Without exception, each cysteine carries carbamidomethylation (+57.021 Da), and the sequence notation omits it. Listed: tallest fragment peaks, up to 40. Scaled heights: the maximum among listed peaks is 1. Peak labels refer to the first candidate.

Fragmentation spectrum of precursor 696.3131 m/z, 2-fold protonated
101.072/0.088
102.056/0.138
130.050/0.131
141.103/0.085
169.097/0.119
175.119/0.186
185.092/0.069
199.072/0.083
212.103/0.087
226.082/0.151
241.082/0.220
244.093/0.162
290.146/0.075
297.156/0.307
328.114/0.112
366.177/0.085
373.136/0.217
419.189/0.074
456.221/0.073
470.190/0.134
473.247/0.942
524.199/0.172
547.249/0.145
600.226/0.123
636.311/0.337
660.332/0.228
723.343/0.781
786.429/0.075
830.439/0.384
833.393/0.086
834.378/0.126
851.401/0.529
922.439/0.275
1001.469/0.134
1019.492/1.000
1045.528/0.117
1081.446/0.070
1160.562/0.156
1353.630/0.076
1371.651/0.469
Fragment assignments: Imm-Q = 101.072, a1 = 102.056, b1 = 130.050, internal-PA-CO = 141.103, internal-PA = 169.097, y1 = 175.119, internal-PS = 185.092, internal-NP = 212.103, internal-EN-H2O = 226.082, b2-H2O = 241.082, internal-EN = 244.093, internal-PAQ = 297.156, b3 = 373.136, y5-NH3 = 456.221, b4 = 470.190, y5 = 473.247, b5-NH3 = 524.199, internal-PAQSY = 547.249, y6 = 636.311, y7 = 723.343, y8-H2O = 833.393, y8-NH3 = 834.378, y8 = 851.401, y9 = 922.439, y10 = 1019.492
Ranked matches: {"(+42.01)-SENPAQSYPSGGR": 0.99}
Modifications: acetylation on the N-terminus; Formula: C57H86N18O23; Monoisotopic mass: 1390.6113 Da; From protein: Uncharacterized protein (10C8.470, Q587E8); Residues whose order the peaks leave open: E2-N3, P9-G12

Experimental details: Material from Trypanosoma brucei was analysed. Conditions of this sample: material: cells; time: bloodstream form. The digesting enzyme was trypsin. For these measurements the instrument was Q Exactive. Processing: isotope clusters collapsed and converted to charge 1; other peaks left as measured.